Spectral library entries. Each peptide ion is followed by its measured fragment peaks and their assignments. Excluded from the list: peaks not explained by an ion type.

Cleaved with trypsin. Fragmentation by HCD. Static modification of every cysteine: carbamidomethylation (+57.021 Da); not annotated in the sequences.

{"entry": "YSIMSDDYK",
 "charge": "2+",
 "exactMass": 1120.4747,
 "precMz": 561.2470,
 "ms2": [[129.10,18,"y1-H2O"],[130.09,8,"y1-NH3"],[136.08,100,"Imm-Y"],[147.11,18,"y1"],[173.13,8,"internal-SI-CO"],[183.11,3,"internal-SI-H2O"],[201.12,6,"internal-SI"],[217.14,6,"internal-IM-CO"],[223.11,23,"a2"],[233.09,5,"b2-H2O"],[245.13,3,"internal-IM"],[251.10,14,"b2"],[310.18,18,"y2"],[318.09,4,"internal-SDD"],[346.18,8,"b3-H2O"],[425.20,6,"y3"],[449.13,7,"internal-MSDD"],[627.26,19,"y5"],[758.30,31,"y6"],[871.38,14,"y7"],[940.40,2,"y8-H2O"],[958.42,19,"y8"]]}
Conf.: 99%

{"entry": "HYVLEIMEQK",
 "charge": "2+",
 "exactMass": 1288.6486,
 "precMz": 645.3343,
 "ms2": [[136.08,100,"Imm-Y"],[147.11,16,"y1"],[258.15,15,"y2-NH3"],[273.14,11,"a2"],[275.17,3,"y2"],[301.13,15,"b2"],[382.19,3,"b3-H2O"],[400.20,3,"b3"],[535.26,3,"y4"],[642.33,4,"b5"],[648.34,2,"y5"],[755.41,5,"b6"],[886.45,3,"b7"],[890.46,4,"y7"],[989.54,8,"y8"],[1125.56,6,"b9-H2O"],[1152.61,5,"y9"]]}
Conf.: 99%

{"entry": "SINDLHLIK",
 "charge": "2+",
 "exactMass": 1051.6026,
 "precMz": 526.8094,
 "ms2": [[110.07,12,"Imm-H"],[129.10,26,"y1-H2O"],[130.09,24,"y1-NH3"],[147.11,49,"y1"],[173.13,100,"a2"],[201.12,13,"b2"],[242.19,5,"y2-H2O"],[260.20,26,"y2"],[364.24,5,"internal-LHL"],[373.28,17,"y3"],[445.25,12,"b8-NH3++"],[480.22,9,"internal-NDLH"],[510.34,4,"y4"],[623.43,5,"y5"],[775.42,26,"b7-H2O"],[852.50,33,"y7"]]}
Conf.: 99%

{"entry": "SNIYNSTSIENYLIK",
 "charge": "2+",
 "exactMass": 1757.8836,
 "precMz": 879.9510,
 "ms2": [[174.09,2,"a2"],[185.06,8,"b2-NH3"],[202.08,100,"b2"],[244.09,4,"internal-EN"],[249.16,5,"internal-IY-CO"],[260.20,6,"y2"],[277.16,5,"internal-IY"],[278.11,5,"internal-YN"],[287.17,7,"a3"],[315.17,32,"b3"],[373.28,4,"y3"],[391.20,4,"internal-NIY"],[478.23,4,"b4"],[536.34,3,"y4"],[592.28,3,"b5"],[650.39,7,"y5"],[779.43,11,"y6"],[892.52,7,"y7"],[979.55,13,"y8"],[1080.60,12,"y9"],[1167.64,16,"y10"],[1263.66,3,"y11-H2O"],[1264.65,6,"y11-NH3"],[1281.67,21,"y11"],[1427.70,5,"y12-NH3"],[1444.73,18,"y12"]]}
Conf.: 99%